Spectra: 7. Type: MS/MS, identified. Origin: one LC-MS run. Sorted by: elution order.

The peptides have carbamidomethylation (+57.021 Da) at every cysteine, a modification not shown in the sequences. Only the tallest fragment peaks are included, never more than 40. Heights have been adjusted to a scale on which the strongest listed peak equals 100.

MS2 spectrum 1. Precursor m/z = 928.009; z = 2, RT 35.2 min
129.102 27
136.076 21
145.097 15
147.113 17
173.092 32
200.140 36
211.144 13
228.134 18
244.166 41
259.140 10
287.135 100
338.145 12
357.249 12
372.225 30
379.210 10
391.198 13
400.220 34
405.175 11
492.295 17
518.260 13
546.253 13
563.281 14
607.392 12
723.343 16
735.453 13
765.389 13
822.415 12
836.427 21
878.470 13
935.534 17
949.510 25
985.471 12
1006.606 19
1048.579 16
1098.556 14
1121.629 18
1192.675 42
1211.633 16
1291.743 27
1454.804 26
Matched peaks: y(1) (147.113) | y(2) (244.166) | y(3) (357.249) | y(5) (607.392) | y(7) (735.453) | y(10) (1006.606) | y(11) (1121.629) | y(12) (1192.675) | y(13) (1291.743) | y(14) (1454.804) | b(2) (173.092) | b(3) (287.135) | b(4) (400.220) | b(5) (563.281) | y(1)-H2O (129.102) | b(5)-NH3 (546.253) | a(2) (145.097) | a(3) (259.140) | a(4) (372.225) | int. NI-CO (200.140) | int. LP (211.144) | int. NI (228.134) | int. LGAH (379.210) | int. NIY (391.198) | Imm-Y (136.076)
Candidate sequences:
* TANIYVADASLGAHILPK isolated at M+1 (0.99)
Modifications: none | Bond coverage: 12 of 17

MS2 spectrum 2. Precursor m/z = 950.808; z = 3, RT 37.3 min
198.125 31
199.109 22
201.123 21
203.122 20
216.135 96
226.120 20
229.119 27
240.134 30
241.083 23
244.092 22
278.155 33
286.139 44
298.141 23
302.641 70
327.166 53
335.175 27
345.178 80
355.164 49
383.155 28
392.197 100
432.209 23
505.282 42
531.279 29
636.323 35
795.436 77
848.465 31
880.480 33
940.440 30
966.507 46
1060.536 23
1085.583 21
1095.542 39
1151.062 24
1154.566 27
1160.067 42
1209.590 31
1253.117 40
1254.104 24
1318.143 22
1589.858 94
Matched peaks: y(2) (278.155) | y(3) (335.175) | y(4) (392.197) | y(5) (505.282) | y(6) (636.323) | y(8) (848.465) | y(10) (1060.536) | y(14) (1589.858) | y(14)^2 (795.436) | y(16)^2 (880.480) | y(18)^2 (966.507) | y(20)^2 (1095.542) | y(21)^2 (1160.067) | y(22)^2 (1209.590) | y(23)^2 (1253.117) | b(2) (216.135) | b(3) (345.178) | b(4) (432.209) | b(5) (531.279) | y(21)-H2O^2 (1151.062) | b(2)-H2O (198.125) | b(2)-NH3 (199.109) | b(3)-H2O (327.166) | int. VE-CO (201.123) | int. VE (229.119) | int. GDA (244.092) | int. DAV (286.139)
Candidate sequences:
* SKESVEEEGDAVPIYRPDLVMIGGMK isolated at M+1 (0.99)
Modifications: none | Bond coverage: 15 of 25

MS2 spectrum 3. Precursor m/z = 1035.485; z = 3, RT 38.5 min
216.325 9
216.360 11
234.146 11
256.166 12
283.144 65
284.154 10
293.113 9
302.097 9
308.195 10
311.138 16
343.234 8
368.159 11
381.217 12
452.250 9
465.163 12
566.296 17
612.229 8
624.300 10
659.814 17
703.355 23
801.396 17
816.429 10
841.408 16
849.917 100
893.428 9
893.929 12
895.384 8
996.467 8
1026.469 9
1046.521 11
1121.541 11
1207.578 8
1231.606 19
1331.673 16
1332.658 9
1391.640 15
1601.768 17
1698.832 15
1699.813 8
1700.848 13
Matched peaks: y(2) (234.146) | y(3) (381.217) | y(4) (452.250) | y(5) (566.296) | y(6) (703.355) | y(7) (816.429) | y(9) (1046.521) | y(11) (1231.606) | y(12) (1391.640) | y(14) (1601.768) | y(14)^2 (801.396) | y(15) (1698.832) | y(15)^2 (849.917) | y(16)^2 (893.428) | b(2) (311.138) | b(3) (368.159) | b(5) (612.229) | b(9) (1026.469) | y(15)-NH3^2 (841.408) | b(8)-H2O (895.384) | a(2) (283.144) | int. YE (293.113) | int. GED (302.097) | int. PPI (308.195) | int. YGED (465.163) | y(16)^2 isotope (893.929)
Candidate sequences:
* FYGEDSTLIYESPPICGQTEIHNAFSK isolated at M+1 (0.99)
Modifications: only the fixed ones | Bond coverage: 16 of 26

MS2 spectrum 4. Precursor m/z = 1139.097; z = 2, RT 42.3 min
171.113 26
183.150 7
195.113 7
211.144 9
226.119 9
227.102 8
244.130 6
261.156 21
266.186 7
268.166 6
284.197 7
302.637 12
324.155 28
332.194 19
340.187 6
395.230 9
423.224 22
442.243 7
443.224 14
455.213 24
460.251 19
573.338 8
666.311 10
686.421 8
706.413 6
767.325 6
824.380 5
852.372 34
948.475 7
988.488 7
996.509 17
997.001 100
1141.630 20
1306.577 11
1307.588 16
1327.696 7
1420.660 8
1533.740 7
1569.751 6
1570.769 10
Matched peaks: y(2) (261.156) | y(3) (332.194) | y(4) (460.251) | y(5) (573.338) | y(6) (686.421) | y(19)^2 (996.509) | b(2) (171.113) | b(3) (284.197) | b(7) (706.413) | y(2)-NH3 (244.130) | y(4)-H2O (442.243) | y(4)-NH3 (443.224) | b(3)-H2O (266.186) | b(14)-H2O (1327.696) | int. PPE (324.155) | int. EPL (340.187) | int. PPEV (423.224) | int. PLED (455.213)
Candidate sequences:
* AVLPPEVGGEGEPLEDLIQANK isolated at M+2 (0.90)
Modifications: none | Bond coverage: 8 of 21

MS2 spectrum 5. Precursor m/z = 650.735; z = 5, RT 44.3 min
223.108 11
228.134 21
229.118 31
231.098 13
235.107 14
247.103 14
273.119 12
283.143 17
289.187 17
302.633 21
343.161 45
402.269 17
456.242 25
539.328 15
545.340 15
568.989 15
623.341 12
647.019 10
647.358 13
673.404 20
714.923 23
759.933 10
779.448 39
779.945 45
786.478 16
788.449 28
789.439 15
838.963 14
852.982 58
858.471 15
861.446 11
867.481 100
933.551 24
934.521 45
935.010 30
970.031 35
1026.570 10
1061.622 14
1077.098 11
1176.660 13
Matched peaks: y(3) (289.187) | y(4) (402.269) | y(5) (539.328) | y(13)^2 (714.923) | y(14)^2 (779.448) | y(15)^2 (852.982) | y(15)^3 (568.989) | y(16)^2 (934.521) | y(16)^3 (623.341) | y(17)^2 (970.031) | y(17)^3 (647.019) | y(18)^2 (1026.570) | y(19)^2 (1077.098) | b(2) (229.118) | b(3) (343.161) | b(4) (456.242) | int. IN (228.134) | int. TE (231.098) | int. AY (235.107) | y(17)^3 isotope (647.358) | y(14)^2 isotope (779.945)
Candidate sequences:
* DINLCSYTETLAYFESVRPTHVIHLAAK isolated at M+1 (0.90)
Modifications: only the fixed ones | Bond coverage: 13 of 27

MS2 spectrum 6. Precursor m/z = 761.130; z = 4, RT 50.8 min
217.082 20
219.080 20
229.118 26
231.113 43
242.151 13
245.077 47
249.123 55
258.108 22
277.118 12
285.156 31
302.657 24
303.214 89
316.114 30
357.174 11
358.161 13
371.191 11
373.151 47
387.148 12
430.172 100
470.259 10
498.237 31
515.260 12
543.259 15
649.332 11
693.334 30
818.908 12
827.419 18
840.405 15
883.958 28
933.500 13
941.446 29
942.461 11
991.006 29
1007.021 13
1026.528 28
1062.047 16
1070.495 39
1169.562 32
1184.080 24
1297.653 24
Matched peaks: y(2) (303.214) | y(6) (693.334) | y(7) (840.405) | y(8) (941.446) | y(9) (1070.495) | y(10) (1169.562) | y(11) (1297.653) | y(11)^2 (649.332) | y(14)^2 (827.419) | y(15)^2 (883.958) | y(16)^2 (933.500) | y(17)^2 (991.006) | y(18)^2 (1026.528) | y(19)^2 (1062.047) | y(21)^2 (1184.080) | b(2) (277.118) | y(14)-NH3^2 (818.908) | b(3)-H2O (373.151) | b(4)-H2O (430.172) | b(5)-H2O (543.259) | a(2) (249.123) | int. DE-CO (217.082) | int. SM (219.080) | int. ID (229.118) | int. LQ (242.151) | int. DE (245.077) | int. QE (258.108) | int. NGL (285.156) | int. DEA (316.114) | int. QEV (357.174) | int. IDE (358.161) | int. LQE (371.191) | int. DEAA (387.148) | int. VLQE (470.259)
Candidate sequences:
* EFNGLIDEAADVLQEVKVETFGSMDKR isolated at M+1 (0.99)
Modifications: none | Bond coverage: 15 of 26

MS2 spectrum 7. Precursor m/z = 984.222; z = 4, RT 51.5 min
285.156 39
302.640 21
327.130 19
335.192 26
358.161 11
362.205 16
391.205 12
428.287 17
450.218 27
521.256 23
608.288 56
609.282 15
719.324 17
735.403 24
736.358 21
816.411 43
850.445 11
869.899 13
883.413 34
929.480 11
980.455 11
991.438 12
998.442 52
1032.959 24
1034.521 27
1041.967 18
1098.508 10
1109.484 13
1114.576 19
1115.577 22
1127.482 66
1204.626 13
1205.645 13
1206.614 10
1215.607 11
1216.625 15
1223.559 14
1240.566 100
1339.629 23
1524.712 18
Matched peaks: y(3) (335.192) | y(4) (450.218) | y(5) (521.256) | y(6) (608.288) | y(8) (883.413) | y(9) (998.442) | y(10) (1127.482) | y(11) (1240.566) | y(12) (1339.629) | y(14) (1524.712) | b(16)^2 (869.899) | b(18)^2 (991.438) | b(19)^2 (1041.967) | b(20)^2 (1098.508) | y(7)-NH3 (719.324) | y(10)-H2O (1109.484) | b(19)-H2O^2 (1032.959) | int. VGQ (285.156) | int. DEL (358.161)
Candidate sequences:
* VMNGDELGCNDLHLAVQDTLLVGQVIEDFQSADSTK isolated at M+2 (0.85)
Modifications: only the fixed ones | Bond coverage: 14 of 35

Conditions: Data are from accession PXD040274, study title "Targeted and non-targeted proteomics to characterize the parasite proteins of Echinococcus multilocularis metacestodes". Source species: Echinococcus multilocularis. Experimental condition: material: metacestode vesicle tissue; method: nanoLC C18, Q Exactive, data-dependent label-free. Protease used: trypsin. Fragmented by HCD.